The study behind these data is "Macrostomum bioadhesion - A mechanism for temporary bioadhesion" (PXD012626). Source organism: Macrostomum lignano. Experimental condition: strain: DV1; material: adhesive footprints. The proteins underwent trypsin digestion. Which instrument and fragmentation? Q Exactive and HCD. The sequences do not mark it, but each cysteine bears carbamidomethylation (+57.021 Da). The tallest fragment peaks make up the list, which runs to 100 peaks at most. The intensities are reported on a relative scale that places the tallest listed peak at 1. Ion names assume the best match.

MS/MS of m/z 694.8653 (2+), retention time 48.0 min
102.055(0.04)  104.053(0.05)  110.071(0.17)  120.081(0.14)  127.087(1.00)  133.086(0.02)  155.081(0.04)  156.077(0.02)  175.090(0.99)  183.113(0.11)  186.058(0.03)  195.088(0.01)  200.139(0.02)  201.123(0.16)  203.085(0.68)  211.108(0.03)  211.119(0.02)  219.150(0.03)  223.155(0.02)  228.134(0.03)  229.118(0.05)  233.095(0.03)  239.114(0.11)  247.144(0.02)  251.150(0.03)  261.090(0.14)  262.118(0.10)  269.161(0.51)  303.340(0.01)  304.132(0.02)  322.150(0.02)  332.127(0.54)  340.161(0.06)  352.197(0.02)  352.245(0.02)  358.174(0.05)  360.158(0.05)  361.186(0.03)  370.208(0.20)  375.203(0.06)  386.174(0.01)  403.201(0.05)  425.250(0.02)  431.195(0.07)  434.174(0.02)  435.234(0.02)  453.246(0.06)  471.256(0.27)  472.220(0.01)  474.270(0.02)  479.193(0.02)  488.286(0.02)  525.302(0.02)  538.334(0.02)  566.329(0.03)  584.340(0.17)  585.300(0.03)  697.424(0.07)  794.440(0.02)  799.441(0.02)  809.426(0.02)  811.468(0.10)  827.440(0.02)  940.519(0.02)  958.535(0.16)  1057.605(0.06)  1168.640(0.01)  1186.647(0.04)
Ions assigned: Imm-E = 102.055; Imm-M = 104.053; Imm-H = 110.071; Imm-F = 120.081; a2 = 175.090; NL-CO internal = 200.139; EV-CO internal = 201.123; b2 = 203.085; EV-H2O internal = 211.108; TH-CO internal = 211.119; VF-CO internal = 219.150; NL internal = 228.134; EV internal = 229.118; ME-CO internal = 233.095; TH internal = 239.114; VF internal = 247.144; y2-H2O = 251.150; ME internal = 261.090; FN internal = 262.118; y2 = 269.161; a3 = 304.132; TTH-H2O internal = 322.150; b3 = 332.127; TTH internal = 340.161; y3-H2O = 352.197; MEV internal = 360.158; VFN internal = 361.186; y3 = 370.208; FNL internal = 375.203; a4 = 403.201; b4 = 431.195; y4-H2O = 453.246; y4 = 471.256; VFNL internal = 474.270; FNLL internal = 488.286; y5-H2O = 566.329; y5 = 584.340; y6 = 697.424; y7-NH3 = 794.440; y7 = 811.468; y8-H2O = 940.519; y8 = 958.535; y9 = 1057.605; y10-H2O = 1168.640; y10 = 1186.647
Putative IDs:
1. AMEVFNLLTTHI | 99%
Mods: none
Elemental formula: C63H101N15O18S
Calculated monoisotopic mass: 1387.7170 Da
Intensity explained: 78%
Neutral mass: 1387.716 Da
Order not fixed by the main ion series: A1-M2, H11-I12